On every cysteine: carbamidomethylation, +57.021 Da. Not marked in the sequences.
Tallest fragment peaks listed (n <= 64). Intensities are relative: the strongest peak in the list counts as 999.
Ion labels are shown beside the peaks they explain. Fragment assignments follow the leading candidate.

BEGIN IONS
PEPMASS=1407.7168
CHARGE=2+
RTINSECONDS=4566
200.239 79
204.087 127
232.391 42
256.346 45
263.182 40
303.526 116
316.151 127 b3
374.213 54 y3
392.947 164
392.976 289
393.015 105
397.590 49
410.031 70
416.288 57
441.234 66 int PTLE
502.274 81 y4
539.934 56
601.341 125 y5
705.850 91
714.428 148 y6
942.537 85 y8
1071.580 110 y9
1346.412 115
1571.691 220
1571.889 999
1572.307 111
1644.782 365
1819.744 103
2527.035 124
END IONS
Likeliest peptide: ISDIPTLESTIDCGQIEEVIVQAQR
Probability: 90%
Next best: none in contention
PTMs: only the fixed ones | Elemental formula: C119H200N32O44S | Theoretical neutral mass: 2813.4117 Da | Explained intensity: 19% | Cleavages seen: 7 of 24 | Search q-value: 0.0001 | From protein: Putative f1 (G4V672) | Protein positions: 61-85 | Species: Schistosoma mansoni | Measured neutral mass: 2813.419 Da

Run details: The sample was taken from Schistosoma mansoni. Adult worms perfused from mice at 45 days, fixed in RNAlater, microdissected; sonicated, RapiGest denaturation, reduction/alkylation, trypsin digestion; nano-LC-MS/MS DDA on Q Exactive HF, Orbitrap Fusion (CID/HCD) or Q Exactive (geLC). Conditions of this sample: material: esophageal fragment; time: adult, 45 days after mouse infection. Enzyme: trypsin.